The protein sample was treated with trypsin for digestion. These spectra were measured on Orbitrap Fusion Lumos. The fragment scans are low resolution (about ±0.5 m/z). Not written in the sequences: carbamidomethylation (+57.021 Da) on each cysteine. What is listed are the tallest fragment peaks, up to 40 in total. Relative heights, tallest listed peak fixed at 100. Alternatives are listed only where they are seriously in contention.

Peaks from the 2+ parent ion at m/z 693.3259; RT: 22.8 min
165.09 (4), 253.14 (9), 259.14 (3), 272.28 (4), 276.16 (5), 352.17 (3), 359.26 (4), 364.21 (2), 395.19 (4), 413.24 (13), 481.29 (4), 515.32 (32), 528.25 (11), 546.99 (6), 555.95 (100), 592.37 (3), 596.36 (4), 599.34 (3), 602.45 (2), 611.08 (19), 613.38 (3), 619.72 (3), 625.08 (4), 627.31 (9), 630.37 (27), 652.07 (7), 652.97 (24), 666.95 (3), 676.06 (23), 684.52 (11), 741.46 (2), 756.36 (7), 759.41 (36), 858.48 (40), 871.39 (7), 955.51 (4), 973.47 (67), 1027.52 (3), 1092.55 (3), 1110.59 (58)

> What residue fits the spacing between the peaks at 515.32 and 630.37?
Observed difference: 115.05. Matching residue: aspartate (D). Residue mass: 115.03.

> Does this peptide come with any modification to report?
No, there is none to report.

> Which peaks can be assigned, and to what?
272.28 is y(2) | 359.26 is y(3) | 515.32 is y(5) | 630.37 is y(6) | 759.41 is y(7) | 858.48 is y(8) | 973.47 is y(9) | 1110.59 is y(10) | 555.95 is y(10)++ | 619.72 is y(11)++ | 276.16 is b(2) | 413.24 is b(3) | 528.25 is b(4) | 627.31 is b(5) | 756.36 is b(6) | 871.39 is b(7) | 1027.52 is b(9) | 613.38 is y(6)-NH3 | 741.46 is y(7)-H2O | 955.51 is y(9)-H2O | 1092.55 is y(10)-H2O | 611.08 is y(11)-H2O++ | 259.14 is b(2)-NH3 | 395.19 is b(3)-H2O | 599.34 is a(5) | 684.52 is precursor-H2O++

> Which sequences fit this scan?
FQHDVEDGVSPR
Match probability: 99%